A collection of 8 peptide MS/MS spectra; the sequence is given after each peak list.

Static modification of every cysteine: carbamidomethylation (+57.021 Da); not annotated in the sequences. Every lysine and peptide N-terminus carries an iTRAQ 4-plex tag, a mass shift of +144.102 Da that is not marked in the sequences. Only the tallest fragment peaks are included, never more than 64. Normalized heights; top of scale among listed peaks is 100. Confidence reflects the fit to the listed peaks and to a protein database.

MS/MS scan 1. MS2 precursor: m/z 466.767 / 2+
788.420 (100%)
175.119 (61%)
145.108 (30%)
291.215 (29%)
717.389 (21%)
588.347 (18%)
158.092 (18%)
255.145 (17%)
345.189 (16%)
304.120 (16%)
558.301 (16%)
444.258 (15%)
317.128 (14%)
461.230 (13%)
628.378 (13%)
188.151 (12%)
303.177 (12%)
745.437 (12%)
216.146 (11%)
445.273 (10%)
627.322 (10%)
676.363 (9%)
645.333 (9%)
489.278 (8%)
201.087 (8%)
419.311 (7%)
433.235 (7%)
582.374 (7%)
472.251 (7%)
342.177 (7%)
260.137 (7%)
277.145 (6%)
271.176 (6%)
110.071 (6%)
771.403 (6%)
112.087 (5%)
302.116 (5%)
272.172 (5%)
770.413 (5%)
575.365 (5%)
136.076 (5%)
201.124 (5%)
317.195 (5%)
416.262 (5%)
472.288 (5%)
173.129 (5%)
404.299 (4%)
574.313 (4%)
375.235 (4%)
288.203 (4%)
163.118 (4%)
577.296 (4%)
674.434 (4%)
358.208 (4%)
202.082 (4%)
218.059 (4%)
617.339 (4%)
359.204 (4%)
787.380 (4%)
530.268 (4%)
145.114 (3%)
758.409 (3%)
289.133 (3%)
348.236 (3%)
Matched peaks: 175.119 (y1 +R), 303.177 (y2 +Q), 489.278 (y4 +SV), 588.347 (y5 +V), 717.389 (y6 +E), 216.146 (b1 +A), 345.189 (b2 +E), 444.258 (b3 +V), 758.409 (b6 +SVQ), 158.092 (y1-NH3), 472.251 (y4-NH3), 188.151 (a1), 317.195 (a2), 416.262 (a3), 112.087 (imm R-NH3), 145.108 (whole tag)
Best hit: AEVSVQR
Chance of being right: 90%
Backbone bonds with an ion: 5 of 6

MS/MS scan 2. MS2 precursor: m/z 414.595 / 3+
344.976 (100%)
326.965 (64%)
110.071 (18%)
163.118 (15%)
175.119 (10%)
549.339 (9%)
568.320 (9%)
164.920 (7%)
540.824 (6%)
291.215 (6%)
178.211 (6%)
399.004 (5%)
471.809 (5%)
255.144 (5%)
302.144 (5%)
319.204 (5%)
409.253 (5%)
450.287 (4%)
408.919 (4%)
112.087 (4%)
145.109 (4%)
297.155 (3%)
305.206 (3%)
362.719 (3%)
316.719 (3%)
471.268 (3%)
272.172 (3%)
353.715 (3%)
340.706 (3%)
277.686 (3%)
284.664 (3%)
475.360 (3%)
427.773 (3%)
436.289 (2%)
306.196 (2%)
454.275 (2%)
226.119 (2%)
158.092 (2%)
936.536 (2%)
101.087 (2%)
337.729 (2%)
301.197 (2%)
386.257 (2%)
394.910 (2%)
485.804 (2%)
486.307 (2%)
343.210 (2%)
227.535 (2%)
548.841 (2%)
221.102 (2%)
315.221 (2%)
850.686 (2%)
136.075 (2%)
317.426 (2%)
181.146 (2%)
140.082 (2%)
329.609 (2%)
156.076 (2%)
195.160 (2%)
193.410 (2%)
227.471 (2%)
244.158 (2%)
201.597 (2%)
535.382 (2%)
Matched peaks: 175.119 (y1 +R), 272.172 (y2 +P), 343.210 (y3 +A), 471.268 (y4 +Q), 568.320 (y5 +P), 284.664 (y5^2+), 337.729 (b3^2+ +KTR), 386.257 (b4^2+ +P), 450.287 (b5^2+ +Q), 485.804 (b6^2+ +A), 158.092 (y1-NH3), 255.144 (y2-NH3), 408.919 (precursor-NH3^3+), 112.087 (imm R-NH3), 145.109 (whole tag), 409.253 (precursor-NH3^3+ isotope), 486.307 (b6^2+ isotope)
Best hit: KTRPQAPR
Chance of being right: 90%
Backbone bonds with an ion: 5 of 7

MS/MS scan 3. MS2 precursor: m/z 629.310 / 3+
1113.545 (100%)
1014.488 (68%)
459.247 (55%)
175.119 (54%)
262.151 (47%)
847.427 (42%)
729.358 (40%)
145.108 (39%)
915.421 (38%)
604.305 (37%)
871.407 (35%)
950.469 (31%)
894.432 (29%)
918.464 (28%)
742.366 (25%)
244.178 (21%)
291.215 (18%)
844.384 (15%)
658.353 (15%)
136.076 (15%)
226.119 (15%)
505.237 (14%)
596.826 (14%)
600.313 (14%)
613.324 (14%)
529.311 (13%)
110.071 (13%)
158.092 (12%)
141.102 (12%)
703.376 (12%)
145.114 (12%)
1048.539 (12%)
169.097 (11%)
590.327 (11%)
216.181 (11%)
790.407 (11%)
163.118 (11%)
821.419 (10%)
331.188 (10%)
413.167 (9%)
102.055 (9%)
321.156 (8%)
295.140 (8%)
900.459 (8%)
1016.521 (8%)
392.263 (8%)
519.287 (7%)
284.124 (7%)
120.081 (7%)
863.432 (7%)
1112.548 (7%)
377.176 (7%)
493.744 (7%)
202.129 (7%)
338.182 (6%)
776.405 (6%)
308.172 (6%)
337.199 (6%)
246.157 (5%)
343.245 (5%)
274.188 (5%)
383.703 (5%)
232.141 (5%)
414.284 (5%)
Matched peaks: 175.119 (y1 +R), 262.151 (y2 +S), 377.176 (y3 +D), 505.237 (y4 +Q), 604.305 (y5 +V), 703.376 (y6 +V), 790.407 (y7 +S), 847.427 (y8 +G), 918.464 (y9 +A), 331.188 (b1 +W), 459.247 (b2 +Q), 613.324 (b4 +PG), 742.366 (b5 +E), 871.407 (b6 +E), 158.092 (y1-NH3), 900.459 (y9-H2O), 226.119 (int PAG), 284.124 (int PGE), 413.167 (int PGEE), 102.055 (imm E), 145.108 (whole tag)
Best hit: WQPGEEPAGSVVQDSR
Chance of being right: 99%
Backbone bonds with an ion: 14 of 15

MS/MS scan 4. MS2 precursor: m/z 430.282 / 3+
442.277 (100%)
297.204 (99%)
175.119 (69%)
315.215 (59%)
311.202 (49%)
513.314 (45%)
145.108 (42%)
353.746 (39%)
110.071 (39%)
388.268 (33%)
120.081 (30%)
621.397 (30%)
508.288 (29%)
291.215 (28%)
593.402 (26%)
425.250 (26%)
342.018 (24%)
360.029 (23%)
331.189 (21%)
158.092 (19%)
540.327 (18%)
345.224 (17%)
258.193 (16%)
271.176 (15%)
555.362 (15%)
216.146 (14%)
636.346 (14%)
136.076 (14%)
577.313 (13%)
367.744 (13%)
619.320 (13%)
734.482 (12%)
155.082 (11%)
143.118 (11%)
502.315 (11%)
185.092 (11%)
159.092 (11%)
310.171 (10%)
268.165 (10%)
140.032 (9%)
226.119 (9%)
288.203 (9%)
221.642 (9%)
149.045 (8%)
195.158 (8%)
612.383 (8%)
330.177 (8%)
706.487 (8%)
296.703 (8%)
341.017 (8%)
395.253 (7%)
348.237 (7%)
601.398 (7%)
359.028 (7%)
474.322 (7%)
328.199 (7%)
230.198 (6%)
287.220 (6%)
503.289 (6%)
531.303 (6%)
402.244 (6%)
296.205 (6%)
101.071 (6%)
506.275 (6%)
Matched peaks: 175.119 (y1 +R), 288.203 (y2 +L), 345.224 (y3 +G), 442.277 (y4 +P), 221.642 (y4^2+), 555.362 (y5 +I), 621.397 (b3 +KGF), 311.202 (b3^2+), 734.482 (b4 +I), 367.744 (b4^2+), 158.092 (y1-NH3), 271.176 (y2-NH3), 328.199 (y3-NH3), 425.250 (y4-NH3), 593.402 (a3), 706.487 (a4), 268.165 (int IPG), 120.081 (imm F), 145.108 (whole tag)
Best hit: KGFIIPGLR
Chance of being right: 99%
Backbone bonds with an ion: 6 of 8

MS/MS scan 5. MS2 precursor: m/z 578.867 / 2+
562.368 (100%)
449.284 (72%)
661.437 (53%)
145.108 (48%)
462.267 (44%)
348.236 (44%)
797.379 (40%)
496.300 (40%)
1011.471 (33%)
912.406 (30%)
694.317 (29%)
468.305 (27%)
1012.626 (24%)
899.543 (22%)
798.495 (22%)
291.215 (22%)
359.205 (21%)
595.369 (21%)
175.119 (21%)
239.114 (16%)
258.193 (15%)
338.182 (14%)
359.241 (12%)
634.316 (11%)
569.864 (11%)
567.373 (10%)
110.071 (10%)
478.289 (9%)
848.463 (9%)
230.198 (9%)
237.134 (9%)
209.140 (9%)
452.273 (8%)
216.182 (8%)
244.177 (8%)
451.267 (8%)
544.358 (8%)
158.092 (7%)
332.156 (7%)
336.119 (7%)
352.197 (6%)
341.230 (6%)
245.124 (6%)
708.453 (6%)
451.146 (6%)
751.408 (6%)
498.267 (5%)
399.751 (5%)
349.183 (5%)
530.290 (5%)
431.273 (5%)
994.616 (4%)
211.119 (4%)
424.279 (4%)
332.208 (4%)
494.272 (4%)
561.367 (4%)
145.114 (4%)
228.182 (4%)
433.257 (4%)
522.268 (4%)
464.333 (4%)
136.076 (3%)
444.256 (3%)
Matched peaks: 291.215 (y1 +K), 348.236 (y2 +G), 449.284 (y3 +T), 562.368 (y4 +L), 661.437 (y5 +V), 798.495 (y6 +H), 399.751 (y6^2+), 899.543 (y7 +T), 258.193 (b1 +L), 359.241 (b2 +T), 496.300 (b3 +H), 595.369 (b4 +V), 708.453 (b5 +L), 431.273 (y3-H2O), 544.358 (y4-H2O), 341.230 (b2-H2O), 478.289 (b3-H2O), 230.198 (a1), 468.305 (a3), 567.373 (a4), 569.864 (precursor-H2O^2+), 209.140 (int HV-CO), 211.119 (int TH-CO), 237.134 (int HV), 239.114 (int TH), 338.182 (int THV), 451.267 (int THVL), 110.071 (imm H), 145.108 (whole tag)
Best hit: LTHVLTGK
Chance of being right: 99%
Backbone bonds with an ion: 7 of 7

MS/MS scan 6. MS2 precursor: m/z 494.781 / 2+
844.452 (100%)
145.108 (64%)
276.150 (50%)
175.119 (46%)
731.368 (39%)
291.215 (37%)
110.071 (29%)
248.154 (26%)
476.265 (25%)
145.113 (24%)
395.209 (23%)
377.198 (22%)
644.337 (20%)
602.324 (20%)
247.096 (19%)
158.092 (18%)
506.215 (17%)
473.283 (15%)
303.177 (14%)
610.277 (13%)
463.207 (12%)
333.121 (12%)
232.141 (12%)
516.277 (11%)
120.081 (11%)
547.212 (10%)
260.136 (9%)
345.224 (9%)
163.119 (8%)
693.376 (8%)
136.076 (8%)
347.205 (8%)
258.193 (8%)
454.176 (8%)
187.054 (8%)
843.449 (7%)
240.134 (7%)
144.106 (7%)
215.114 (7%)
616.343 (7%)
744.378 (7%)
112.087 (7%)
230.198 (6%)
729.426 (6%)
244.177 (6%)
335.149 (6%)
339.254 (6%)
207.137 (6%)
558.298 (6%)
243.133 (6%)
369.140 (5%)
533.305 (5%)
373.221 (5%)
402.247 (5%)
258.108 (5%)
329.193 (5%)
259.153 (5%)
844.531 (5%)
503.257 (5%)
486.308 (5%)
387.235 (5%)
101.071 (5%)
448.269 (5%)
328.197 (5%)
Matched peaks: 175.119 (y1 +R), 232.141 (y2 +G), 345.224 (y3 +L), 473.283 (y4 +Q), 602.324 (y5 +E), 731.368 (y6 +E), 258.193 (b1 +L), 387.235 (b2 +E), 516.277 (b3 +E), 644.337 (b4 +Q), 158.092 (y1-NH3), 215.114 (y2-NH3), 328.197 (y3-NH3), 230.198 (a1), 616.343 (a4), 101.071 (imm Q), 112.087 (imm R-NH3), 145.108 (whole tag)
Best hit: LEEQLGR
Chance of being right: 99%
Backbone bonds with an ion: 6 of 6

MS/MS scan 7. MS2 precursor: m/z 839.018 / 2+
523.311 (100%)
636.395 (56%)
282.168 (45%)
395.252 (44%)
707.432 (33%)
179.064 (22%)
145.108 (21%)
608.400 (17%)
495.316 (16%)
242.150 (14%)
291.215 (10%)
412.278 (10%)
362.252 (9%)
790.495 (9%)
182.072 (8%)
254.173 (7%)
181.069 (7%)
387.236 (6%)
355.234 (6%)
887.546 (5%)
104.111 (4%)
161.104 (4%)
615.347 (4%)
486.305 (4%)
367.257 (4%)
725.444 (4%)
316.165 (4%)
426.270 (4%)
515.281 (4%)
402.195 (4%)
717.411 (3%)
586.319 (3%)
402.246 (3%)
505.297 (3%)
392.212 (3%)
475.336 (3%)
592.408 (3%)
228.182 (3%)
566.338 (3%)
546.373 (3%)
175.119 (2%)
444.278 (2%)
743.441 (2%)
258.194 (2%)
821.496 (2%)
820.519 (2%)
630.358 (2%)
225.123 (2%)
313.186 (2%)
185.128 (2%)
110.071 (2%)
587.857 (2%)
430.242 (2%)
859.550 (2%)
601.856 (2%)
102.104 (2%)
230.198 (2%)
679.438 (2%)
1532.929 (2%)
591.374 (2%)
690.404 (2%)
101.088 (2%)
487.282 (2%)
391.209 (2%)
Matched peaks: 291.215 (y1 +K), 362.252 (y2 +A), 475.336 (y3 +I), 546.373 (y4 +A), 790.495 (y6 +PF), 258.194 (b1 +I), 387.236 (b2 +E), 486.305 (b3 +V), 615.347 (b4 +E), 887.546 (b5 +K), 444.278 (b5^2+), 566.338 (b7^2+ +PF), 601.856 (b8^2+ +A), 587.857 (y8-NH3^2+), 230.198 (a1), 859.550 (a5), 145.108 (whole tag)
Best hit: IEVEKPFAIAK
Chance of being right: 90%
Backbone bonds with an ion: 9 of 10

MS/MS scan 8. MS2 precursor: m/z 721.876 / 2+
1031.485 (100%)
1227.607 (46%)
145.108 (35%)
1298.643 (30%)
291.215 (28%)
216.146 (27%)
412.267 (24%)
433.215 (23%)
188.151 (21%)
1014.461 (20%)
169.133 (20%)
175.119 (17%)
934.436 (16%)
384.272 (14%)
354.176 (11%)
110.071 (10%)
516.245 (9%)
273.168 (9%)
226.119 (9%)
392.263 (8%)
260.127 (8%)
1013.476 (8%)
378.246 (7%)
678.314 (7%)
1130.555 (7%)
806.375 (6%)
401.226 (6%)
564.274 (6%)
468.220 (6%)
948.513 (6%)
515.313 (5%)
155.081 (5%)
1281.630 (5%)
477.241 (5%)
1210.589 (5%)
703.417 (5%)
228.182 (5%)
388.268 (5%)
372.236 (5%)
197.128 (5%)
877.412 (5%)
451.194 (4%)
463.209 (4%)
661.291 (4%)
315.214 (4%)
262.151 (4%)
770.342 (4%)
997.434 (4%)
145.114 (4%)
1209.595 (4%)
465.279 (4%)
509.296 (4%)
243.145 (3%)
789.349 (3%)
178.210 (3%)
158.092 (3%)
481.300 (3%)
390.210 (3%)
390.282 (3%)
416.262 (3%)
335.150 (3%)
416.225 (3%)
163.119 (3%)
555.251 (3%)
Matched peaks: 175.119 (y1 +R), 262.151 (y2 +S), 390.210 (y3 +Q), 477.241 (y4 +S), 564.274 (y5 +S), 678.314 (y6 +N), 806.375 (y7 +Q), 877.412 (y8 +A), 934.436 (y9 +G), 1031.485 (y10 +P), 516.245 (y10^2+), 1130.555 (y11 +V), 1227.607 (y12 +P), 216.146 (b1 +A), 412.267 (b3 +PV), 158.092 (y1-NH3), 661.291 (y6-NH3), 789.349 (y7-NH3), 1013.476 (y10-H2O), 1014.461 (y10-NH3), 1209.595 (y12-H2O), 1210.589 (y12-NH3), 188.151 (a1), 384.272 (a3), 155.081 (int PG), 169.133 (int PV-CO), 197.128 (int PV), 226.119 (int PGA), 354.176 (int PGAQ), 468.220 (int PGAQN), 555.251 (int PGAQNS), 145.108 (whole tag)
Best hit: APVPGAQNSSQSR
Chance of being right: 99%
Backbone bonds with an ion: 12 of 12

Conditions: The sample was obtained from Mus musculus. The enzyme used for digestion was trypsin. Acquired on Q Exactive.